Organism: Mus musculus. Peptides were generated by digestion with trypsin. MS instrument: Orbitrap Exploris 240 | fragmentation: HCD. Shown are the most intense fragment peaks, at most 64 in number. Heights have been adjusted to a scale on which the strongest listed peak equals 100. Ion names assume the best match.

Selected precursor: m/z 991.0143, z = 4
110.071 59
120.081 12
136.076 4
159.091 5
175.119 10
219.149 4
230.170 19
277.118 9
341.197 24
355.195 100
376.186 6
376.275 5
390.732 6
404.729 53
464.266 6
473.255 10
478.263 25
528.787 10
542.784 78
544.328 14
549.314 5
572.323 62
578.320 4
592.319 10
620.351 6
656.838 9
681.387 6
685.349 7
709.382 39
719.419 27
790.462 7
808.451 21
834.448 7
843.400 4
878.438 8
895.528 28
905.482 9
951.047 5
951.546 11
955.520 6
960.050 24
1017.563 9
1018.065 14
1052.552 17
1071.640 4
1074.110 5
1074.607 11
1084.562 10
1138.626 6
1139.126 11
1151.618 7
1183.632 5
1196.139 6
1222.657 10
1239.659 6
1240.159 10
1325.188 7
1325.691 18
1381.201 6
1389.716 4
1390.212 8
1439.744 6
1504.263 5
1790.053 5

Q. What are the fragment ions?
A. y1+ +R (175.119), y4+ +FVQ (549.314), y5+ +A (620.351), y6+ +V (719.419), y7+ +D (834.448), y8+ +A (905.482), y9+ +F (1052.552), y10+ +V (1151.618), y11+ +A (1222.657), y12++ +K(tmt) (790.462), y14+ +PI (1790.053), y14++ (895.528), y15++ +E (960.050), y16++ +D (1017.563), y17++ +L (1074.110), y18++ +E (1138.626), y19++ +D (1196.139), y20++ +S (1239.659), y22++ +GN (1325.188), y23++ +E (1389.716), b2+ +(tmt)-EN (473.255), b3+ +V (572.323), b4+ +H (709.382), b4++ (355.195), b5+ +V (808.451), b5++ (404.729), b6+ +F (955.520), b6++ (478.263), b7+ +E (1084.562), b7++ (542.784), b8+ +V (1183.632), b8++ (592.319), b9++ +E (656.838), b10++ +G (685.349), b13++ +NSD (843.400), y15-H2O++ (951.047), y23-NH3++ (1381.201), a3+ (544.328), a4+ (681.387), internal-FE (277.118), internal-VFE (376.186), H immonium (110.071), F immonium (120.081), whole tag (230.170), y15-H2O++ iso1 (951.546), y16++ iso1 (1018.065), y17++ iso1 (1074.607), y18++ iso1 (1139.126), y20++ iso1 (1240.159), y22++ iso1 (1325.691), y23++ iso1 (1390.212)

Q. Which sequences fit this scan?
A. (tmt)-ENVHVFEVEGNSDELDEPIK(tmt)AVFADVAFVQR
Confidence: confident

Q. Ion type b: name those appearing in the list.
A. b2, b3, b4, b5, b6, b7, b8, b9, b10 and b13.

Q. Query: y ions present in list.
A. y1, y4, y5, y6, y7, y8, y9, y10, y11, y12, y14, y15, y16, y17, y18, y19, y20, y22 and y23.

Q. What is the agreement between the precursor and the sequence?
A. Calc. m/z 991.0150, error -0.8 ppm.

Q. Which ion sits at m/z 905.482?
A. The peak at m/z 905.482 is the ion y8+, which here means the last 8 residues (ADVAFVQR), charge 1+.